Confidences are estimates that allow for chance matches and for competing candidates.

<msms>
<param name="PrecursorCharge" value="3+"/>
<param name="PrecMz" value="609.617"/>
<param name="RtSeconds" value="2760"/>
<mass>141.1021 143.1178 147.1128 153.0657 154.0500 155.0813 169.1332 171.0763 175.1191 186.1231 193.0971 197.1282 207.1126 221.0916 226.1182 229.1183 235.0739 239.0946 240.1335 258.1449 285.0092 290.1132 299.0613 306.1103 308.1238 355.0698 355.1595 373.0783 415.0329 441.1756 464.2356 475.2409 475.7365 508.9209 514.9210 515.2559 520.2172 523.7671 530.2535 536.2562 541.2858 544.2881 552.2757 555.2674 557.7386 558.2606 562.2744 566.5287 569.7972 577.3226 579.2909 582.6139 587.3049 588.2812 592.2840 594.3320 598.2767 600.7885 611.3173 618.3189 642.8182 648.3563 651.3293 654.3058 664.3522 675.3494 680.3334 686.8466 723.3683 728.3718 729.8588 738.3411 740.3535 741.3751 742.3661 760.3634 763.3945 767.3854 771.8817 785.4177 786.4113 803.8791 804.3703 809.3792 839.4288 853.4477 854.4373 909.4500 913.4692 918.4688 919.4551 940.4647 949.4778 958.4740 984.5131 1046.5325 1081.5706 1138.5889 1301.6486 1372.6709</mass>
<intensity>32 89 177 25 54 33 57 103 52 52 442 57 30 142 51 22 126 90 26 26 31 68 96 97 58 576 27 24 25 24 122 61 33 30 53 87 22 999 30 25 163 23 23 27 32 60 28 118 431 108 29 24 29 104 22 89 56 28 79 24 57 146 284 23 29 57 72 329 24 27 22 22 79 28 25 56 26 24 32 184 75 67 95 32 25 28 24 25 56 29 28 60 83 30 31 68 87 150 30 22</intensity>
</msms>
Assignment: GYSM(+15.99)AYGPAQHAISTEK
Assignment confidence: firm, 99%
PTMs: oxidation on M4 | Molecular formula: C79H119N21O27S | Theoretical neutral mass: 1825.8305 Da | Cleavages seen: 13 of 16 | Protein: 14 kDa phosphohistidine phosphatase (PHPT1, Q9NRX4) | Position in protein: 92-108 | Species: Homo sapiens | Observed mass: 1825.829 Da | Residues the ladder does not order: G1-Y2, S14-E16
What each peak is: 147.1128 -> y1 | 193.0971 -> a2 | 221.0916 -> b2 | 226.1182 -> GPA internal | 258.1449 -> y2-H2O | 290.1132 -> b3-H2O | 306.1103 -> SM(+15.99)A internal | 308.1238 -> b3 | 464.2356 -> y4 | 536.2562 -> y15+++ | 541.2858 -> y10++ | 569.7972 -> y11++ | 577.3226 -> y5 | 588.2812 -> prec-CH4SO+++ | 642.8182 -> y12-NH3++ | 648.3563 -> y6 | 651.3293 -> y12++ | 686.8466 -> y13++ | 760.3634 -> y14++ | 771.8817 -> y15-CH4SO++ | 785.4177 -> y7 | 803.8791 -> y15++ | 913.4692 -> y8 | 984.5131 -> y9 | 1081.5706 -> y10 | 1138.5889 -> y11 | 1301.6486 -> y12

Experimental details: Origin (species): Homo sapiens. Conditions of this sample: strain: NB4; material: cells; medium: RPMI-1640; method: label-free nanoLC-MS/MS, Q Exactive, Top10 HCD. Fragmentation technique: HCD.